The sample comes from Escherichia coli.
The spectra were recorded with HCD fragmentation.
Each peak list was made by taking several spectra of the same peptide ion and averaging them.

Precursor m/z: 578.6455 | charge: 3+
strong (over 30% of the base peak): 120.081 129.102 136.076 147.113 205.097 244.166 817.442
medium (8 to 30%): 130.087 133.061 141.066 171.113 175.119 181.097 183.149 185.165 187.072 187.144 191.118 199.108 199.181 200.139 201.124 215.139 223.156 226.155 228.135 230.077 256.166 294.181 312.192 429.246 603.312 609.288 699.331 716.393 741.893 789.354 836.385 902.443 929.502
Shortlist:
#1 FGVPTLIAVHPENDPK (0.90)
Mods: none
Intensity explained: 45%
Organism: Escherichia coli
Fragment assignments: 120.081 -> immonium F, 129.102 -> y1-H2O, 130.087 -> y1-NH3, 147.113 -> y1, 205.097 -> b2, 226.155 -> y2-H2O, 244.166 -> y2, 294.181 -> internal PTL-H2O, 312.192 -> internal PTL, 699.331 -> y6, 836.385 -> y7